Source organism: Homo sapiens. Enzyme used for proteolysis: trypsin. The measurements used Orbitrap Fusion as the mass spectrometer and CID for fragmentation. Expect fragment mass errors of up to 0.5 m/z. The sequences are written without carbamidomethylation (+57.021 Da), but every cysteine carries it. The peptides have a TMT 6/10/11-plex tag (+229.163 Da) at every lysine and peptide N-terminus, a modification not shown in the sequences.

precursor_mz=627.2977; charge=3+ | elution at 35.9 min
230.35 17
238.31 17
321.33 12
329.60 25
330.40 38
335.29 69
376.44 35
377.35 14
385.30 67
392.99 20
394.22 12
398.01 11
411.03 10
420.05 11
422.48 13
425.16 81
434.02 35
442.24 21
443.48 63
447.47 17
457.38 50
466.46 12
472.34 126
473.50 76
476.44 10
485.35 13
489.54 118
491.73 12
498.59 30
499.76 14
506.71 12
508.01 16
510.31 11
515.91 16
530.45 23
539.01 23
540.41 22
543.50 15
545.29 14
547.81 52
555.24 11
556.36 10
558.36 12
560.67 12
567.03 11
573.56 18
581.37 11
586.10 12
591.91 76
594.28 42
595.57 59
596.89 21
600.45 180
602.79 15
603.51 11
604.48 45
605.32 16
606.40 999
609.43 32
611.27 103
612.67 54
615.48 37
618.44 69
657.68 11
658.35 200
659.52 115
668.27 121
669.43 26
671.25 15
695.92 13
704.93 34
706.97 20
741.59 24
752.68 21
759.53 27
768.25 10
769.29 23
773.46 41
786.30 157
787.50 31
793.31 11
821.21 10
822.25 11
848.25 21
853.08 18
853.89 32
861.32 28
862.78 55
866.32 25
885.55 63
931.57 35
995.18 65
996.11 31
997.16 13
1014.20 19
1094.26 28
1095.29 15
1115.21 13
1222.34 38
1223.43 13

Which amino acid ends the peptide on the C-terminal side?
R, arginine.

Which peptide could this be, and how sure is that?
M[Oxidation]YAGPTEVQWHCR
Est. probability: 0.99
Alternative assignments: none

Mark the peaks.
606.40 is y9++; 658.35 is y4; 786.30 is y5; 472.34 is y3; 668.27 is b4; 489.54 is b7-H2O++; 611.27 is b3; 425.16 is b6-H2O++ or b6-NH3++; 335.29 is y2; 885.55 is y6; 443.48 is y6++; 547.81 is b8++; 773.46 is b11++; 704.93 is b10++; 787.50 is y5 13C; 669.43 is b4 13C; 866.32 is b6; 769.29 is y5-NH3; 540.41 is b2